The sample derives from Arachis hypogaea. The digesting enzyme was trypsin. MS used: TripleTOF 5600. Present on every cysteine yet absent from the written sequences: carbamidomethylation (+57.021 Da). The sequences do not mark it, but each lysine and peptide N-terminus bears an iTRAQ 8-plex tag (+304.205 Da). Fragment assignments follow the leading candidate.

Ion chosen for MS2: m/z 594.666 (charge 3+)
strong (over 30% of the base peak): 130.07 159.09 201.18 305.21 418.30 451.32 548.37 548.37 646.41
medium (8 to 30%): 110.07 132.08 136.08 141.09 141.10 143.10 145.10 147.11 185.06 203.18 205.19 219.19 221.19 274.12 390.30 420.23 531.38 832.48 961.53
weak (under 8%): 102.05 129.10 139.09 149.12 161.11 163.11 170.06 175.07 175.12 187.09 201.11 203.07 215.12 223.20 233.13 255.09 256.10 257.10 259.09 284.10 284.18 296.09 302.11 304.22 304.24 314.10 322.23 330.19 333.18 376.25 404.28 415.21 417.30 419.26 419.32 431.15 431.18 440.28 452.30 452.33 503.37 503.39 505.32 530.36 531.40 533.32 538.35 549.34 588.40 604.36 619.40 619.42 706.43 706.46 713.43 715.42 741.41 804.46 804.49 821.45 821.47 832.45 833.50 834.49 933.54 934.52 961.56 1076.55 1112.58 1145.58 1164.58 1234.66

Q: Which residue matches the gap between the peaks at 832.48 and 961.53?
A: Spacing 129.05 -> glutamate (E), residue mass 129.04.

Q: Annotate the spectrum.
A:
102.05	Imm-E
159.09	Imm-W
175.07	internal N(+0.98)S-CO
185.06	internal N(+0.98)S-H2O
203.07	internal N(+0.98)S
274.12	internal DW-CO
302.11	internal DW
305.21	whole tag
390.30	a1
418.30	b1
431.15	internal DWE
451.32	y1
503.39	a2
530.36	y2-H2O
531.38	b2
548.37	y2
619.40	y3
646.41	b3
706.43	y4
804.49	a4
821.47	y5
832.48	b4
933.54	a5
961.53	b5
1076.55	b6
1145.58	b7-H2O

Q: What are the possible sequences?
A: IIDWEN(+0.98)SAPK - secure, 99%

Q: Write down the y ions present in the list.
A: y1, y2, y3, y4 and y5.

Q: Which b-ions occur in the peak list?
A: b1, b2, b3, b4, b5 and b6.